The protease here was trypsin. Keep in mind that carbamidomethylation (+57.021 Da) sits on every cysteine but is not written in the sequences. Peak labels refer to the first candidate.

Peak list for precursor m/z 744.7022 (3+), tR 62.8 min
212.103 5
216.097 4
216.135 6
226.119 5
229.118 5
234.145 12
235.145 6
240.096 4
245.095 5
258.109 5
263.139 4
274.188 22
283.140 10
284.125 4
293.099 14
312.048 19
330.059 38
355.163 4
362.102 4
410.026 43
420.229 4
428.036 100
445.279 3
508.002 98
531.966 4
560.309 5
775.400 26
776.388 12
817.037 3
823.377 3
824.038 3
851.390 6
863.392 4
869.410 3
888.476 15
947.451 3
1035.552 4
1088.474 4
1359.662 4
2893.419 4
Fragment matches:
- 445.279: y(4)+
- 560.309: y(5)+
- 775.400: y(7)+
- 888.476: y(8)+
- 1035.552: y(9)+
- 258.109: b(3)+
- 240.096: b(3)-H2O+
Proposed peptides:
#1 EAGAPEGAWTNLFISQDQVAK	90%
Theoretical neutral mass: 2231.0859 Da | Bond coverage: 6 of 20 | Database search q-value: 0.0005 | Residues the ladder does not order: E1-G3, A4-L12, S15-Q16, Q18-K21